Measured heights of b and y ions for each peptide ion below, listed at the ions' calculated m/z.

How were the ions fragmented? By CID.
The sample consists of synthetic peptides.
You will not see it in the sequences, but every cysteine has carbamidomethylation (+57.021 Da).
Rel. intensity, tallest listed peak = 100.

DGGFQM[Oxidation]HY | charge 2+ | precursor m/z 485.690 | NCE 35
173.056|14 [b2+]
182.081|12 [y1+]
230.077|34 [b3+]
297.621|5 [y4++]
319.140|23 [y2+]
371.155|41 [y5++]
377.146|34 [b4+]
395.153|24 [b7++]
399.666|74 [y6++]
428.176|30 [y7++]
466.175|70 [y3+]
505.204|9 [b5+]
594.234|100 [y4+]
652.240|6 [b6+]
741.302|28 [y5+]
789.298|14 [b7+]
798.324|21 [y6+]

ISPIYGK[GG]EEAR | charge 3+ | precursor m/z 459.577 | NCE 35
201.123|9 [b2+]
246.156|1 [y2+]
373.693|1 [y5++]
402.204|3 [y6++]
437.245|7 [b7++]
483.736|3 [y7++]
504.241|1 [y4+]
566.288|1 [b9++]
574.324|3 [b5+]
588.804|100 [y9++]
632.320|6 [y10++]

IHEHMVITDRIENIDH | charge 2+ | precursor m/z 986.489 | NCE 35
380.193|3 [b3+]
498.231|4 [y4+]
517.252|2 [b4+]
616.814|1 [b10++]
627.273|2 [y5+]
648.292|6 [b5+]
673.356|1 [b11++]
728.367|1 [y12++]
737.877|3 [b12++]
747.361|9 [b6+]
794.899|10 [b13++]
796.896|5 [y13++]
851.441|17 [b14++]
860.445|9 [b7+]
861.417|12 [y14++]
896.458|14 [y7+]
908.954|100 [b15++]
929.947|7 [y15++]
961.492|1 [b8+]
1011.485|2 [y8+]
1076.519|12 [b9+]
1112.533|7 [y9+]
1225.617|10 [y10+]
1232.620|3 [b10+]
1324.686|7 [y11+]
1345.704|3 [b11+]
1455.726|5 [y12+]
1474.747|7 [b12+]
1588.790|2 [b13+]
1592.785|5 [y13+]
1701.874|7 [b14+]
1721.828|2 [y14+]
1816.901|8 [b15+]